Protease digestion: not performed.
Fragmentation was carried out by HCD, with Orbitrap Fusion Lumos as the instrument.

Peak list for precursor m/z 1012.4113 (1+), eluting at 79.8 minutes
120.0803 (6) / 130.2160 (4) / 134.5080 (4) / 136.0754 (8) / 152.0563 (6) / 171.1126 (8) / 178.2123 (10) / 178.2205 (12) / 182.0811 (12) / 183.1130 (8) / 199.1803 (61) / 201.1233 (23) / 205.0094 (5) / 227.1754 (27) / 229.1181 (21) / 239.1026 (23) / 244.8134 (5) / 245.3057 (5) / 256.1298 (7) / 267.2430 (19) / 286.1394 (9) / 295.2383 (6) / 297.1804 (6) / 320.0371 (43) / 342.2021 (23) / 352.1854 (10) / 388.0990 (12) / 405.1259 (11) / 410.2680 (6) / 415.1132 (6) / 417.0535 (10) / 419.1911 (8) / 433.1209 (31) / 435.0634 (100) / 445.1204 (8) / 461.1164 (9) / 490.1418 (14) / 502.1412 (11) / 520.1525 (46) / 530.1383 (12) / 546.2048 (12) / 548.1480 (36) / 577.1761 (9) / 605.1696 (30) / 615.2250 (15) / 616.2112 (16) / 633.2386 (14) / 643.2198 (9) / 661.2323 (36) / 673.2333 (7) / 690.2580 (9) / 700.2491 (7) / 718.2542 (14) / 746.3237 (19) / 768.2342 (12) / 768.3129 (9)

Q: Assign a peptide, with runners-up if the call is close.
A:
- VEDSDDGIY [0.98]

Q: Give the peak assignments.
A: 182.0811 y(1); 352.1854 y(3); 229.1181 b(2); 546.2048 b(5); 661.2323 b(6); 718.2542 b(7); 643.2198 b(6)-H2O; 700.2491 b(7)-H2O; 201.1233 a(2); 633.2386 a(6); 690.2580 a(7); 136.0754 imm Y

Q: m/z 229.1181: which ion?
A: The signal at m/z 229.1181 is annotated b(2): the first 2 residues (VE), charge 1+.

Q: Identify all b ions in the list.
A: b2, b5, b6 and b7.

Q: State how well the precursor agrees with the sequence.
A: The calculated value is m/z 1012.4106, and the resulting error is +0.7 ppm.

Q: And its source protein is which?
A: Muscle, skeletal receptor tyrosine-protein kinase (MUSK, O15146), residues 89 to 97.